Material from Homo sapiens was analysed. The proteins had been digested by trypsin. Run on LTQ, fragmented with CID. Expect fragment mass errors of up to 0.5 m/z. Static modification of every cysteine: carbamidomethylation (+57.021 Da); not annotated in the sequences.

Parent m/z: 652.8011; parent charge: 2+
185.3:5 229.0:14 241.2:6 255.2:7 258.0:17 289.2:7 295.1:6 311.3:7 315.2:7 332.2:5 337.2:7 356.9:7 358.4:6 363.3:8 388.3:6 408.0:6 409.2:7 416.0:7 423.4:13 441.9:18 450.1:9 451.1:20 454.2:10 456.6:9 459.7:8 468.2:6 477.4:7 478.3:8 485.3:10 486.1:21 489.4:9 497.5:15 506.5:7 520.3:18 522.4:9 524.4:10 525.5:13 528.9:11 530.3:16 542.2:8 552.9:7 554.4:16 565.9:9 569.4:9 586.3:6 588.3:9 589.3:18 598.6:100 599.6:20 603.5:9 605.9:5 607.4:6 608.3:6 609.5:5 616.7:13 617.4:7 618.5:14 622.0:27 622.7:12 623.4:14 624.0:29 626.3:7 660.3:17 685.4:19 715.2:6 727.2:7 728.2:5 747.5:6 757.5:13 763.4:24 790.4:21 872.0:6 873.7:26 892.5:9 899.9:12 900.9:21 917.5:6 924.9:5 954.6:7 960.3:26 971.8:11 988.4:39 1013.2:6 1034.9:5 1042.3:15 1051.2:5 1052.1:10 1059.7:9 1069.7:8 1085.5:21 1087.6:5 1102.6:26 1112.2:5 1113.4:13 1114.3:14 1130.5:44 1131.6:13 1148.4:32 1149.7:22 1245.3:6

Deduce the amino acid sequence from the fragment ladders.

Taking the precursor at m/z 652.8011 with its charge of 2+, we get a neutral mass of 1303.588 Da.

From the C-terminus, the y series, with water plus one proton (19.018) as its origin:
y ion 388.3: +369.3 = a gap, not read here
y ion 489.4: +101.1 = T
y ion 603.5: +114.1 = N
y ion 763.4: +159.9 = C(+57.02)
y ion 1148.4: +385.0 = a gap, not read here
From the last y ion up to MH+: 156.2 = R

Here is the b series, read from the N-terminus and starting from a proton (1.007):
b ion 542.2: +541.2 = a gap, not read here
b ion 917.5: +375.3 = a gap, not read here
b ion 988.4: +70.9 = A
b ion 1130.5: +142.1 = tentatively A + A
What is left from the last b ion to MH+ less water: 156.1 = R

That gives R[gap 385.0]CNTA[gap 142.1]R; these steps do not settle the rest.

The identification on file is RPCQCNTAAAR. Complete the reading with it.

PC[Carbamidomethyl]Q weighs 385.142, for the gap of 385.0.
AA weighs 142.074, for the gap of 142.1.
Calculated mass 1303.587 Da; observed 1303.588 Da.

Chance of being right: 99%
Assignments: 388.3: y_4; 489.4: y_5; 524.4: b_4-18; 542.2: b_4; 565.9: b_10^2 or y_10-18^2; 586.3: y_6-17; 603.5: y_6; 763.4: y_7; 917.5: b_7; 988.4: b_8; 1042.3: b_9-17; 1113.4: b_10-17; 1130.5: b_10; 1131.6: b_10 iso1; 1148.4: y_10